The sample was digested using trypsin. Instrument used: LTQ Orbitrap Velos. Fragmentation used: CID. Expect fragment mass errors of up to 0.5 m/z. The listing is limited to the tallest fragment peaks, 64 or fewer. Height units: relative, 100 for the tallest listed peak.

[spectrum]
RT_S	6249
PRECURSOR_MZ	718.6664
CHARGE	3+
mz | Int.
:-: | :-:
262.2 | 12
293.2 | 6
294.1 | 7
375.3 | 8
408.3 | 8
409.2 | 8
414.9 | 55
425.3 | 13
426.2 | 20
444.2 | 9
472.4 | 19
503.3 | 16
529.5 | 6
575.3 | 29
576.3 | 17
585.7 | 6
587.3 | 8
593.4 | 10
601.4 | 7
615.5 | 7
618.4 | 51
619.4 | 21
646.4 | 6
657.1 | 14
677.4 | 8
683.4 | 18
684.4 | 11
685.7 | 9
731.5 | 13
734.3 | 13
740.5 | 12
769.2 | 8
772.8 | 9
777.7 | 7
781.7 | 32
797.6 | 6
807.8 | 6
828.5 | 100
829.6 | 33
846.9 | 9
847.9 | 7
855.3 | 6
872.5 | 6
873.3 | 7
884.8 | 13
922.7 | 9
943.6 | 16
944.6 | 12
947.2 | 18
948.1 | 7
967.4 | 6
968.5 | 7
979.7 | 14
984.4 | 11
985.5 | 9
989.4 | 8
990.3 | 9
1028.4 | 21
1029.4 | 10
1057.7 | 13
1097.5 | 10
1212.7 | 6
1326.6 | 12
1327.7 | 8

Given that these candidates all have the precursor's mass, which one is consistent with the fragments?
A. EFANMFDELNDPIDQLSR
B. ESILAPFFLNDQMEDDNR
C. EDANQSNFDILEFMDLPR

The answer is EFANMFDELNDPIDQLSR, option A. Matched b and y ion counts: 20 for A, 1 for B and 0 for C.

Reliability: confident
Matched peaks: y2+ +SR (262.2); y3+ +L (375.3); y4+ +Q (503.3); y5+ +D (618.4); y6+ +I (731.5); y7+ +P (828.5); y7++ (414.9); y8+ +D (943.6); y8++ (472.4); y9+ +N (1057.7); y9++ (529.5); y10++ +L (585.7); y13++ +FDE (781.7); y14++ +M (846.9); b5+ (593.4); b6+ +F (740.5); b7+ +D (855.3); b8+ +E (984.4); b9+ +L (1097.5); b11+ +ND (1326.6); b13++ +PI (769.2); b16++ +DQL (947.2); y5-NH3+ (601.4); b4-H2O+ (444.2); b5-H2O+ (575.3); b8-NH3+ (967.4); y5+ M+1 (619.4); y7+ M+1 (829.6); y8+ M+1 (944.6); b8+ M+1 (985.5); b11+ M+1 (1327.7)